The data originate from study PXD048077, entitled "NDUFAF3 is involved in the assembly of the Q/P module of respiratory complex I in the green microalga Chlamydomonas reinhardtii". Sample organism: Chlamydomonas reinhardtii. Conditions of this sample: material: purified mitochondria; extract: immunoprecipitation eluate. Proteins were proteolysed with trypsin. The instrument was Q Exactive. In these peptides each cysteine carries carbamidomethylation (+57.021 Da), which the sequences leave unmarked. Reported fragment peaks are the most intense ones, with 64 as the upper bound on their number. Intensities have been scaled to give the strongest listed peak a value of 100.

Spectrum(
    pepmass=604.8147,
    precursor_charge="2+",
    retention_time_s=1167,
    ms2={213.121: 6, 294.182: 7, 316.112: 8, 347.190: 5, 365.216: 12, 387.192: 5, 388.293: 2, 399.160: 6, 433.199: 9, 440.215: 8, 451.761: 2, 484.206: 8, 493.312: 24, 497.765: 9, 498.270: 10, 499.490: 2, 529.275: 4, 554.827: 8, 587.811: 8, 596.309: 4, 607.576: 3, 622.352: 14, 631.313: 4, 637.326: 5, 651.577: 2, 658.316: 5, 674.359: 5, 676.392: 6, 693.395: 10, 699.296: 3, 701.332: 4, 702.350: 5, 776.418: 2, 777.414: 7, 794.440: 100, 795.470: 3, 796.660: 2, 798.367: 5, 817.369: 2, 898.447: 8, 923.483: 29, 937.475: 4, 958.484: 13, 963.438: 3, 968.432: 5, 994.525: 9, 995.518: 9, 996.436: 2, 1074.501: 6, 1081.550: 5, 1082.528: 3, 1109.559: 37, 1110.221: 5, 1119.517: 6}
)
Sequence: VDAETAEKAFK
Confidence: confident
Modified residues: none
Molecular formula: C53H85N13O19
Error: +5.3 ppm
Explained intensity: 59%
Cleavages seen: 9 of 10
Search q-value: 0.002
Peptide ends: one end was not made by the enzyme
Order taken from the database: F10-K11
Ions assigned:
ion	m/z
y2	294.182
DAE internal	316.112
y3	365.216
y4	493.312
y9^2	497.765
y9^2 iso1	498.270
prec-NH3^2	596.309
y5	622.352
y6	693.395
y7-H2O	776.418
y7-NH3	777.414
y7	794.440
y8	923.483
y9	994.525
y10	1109.559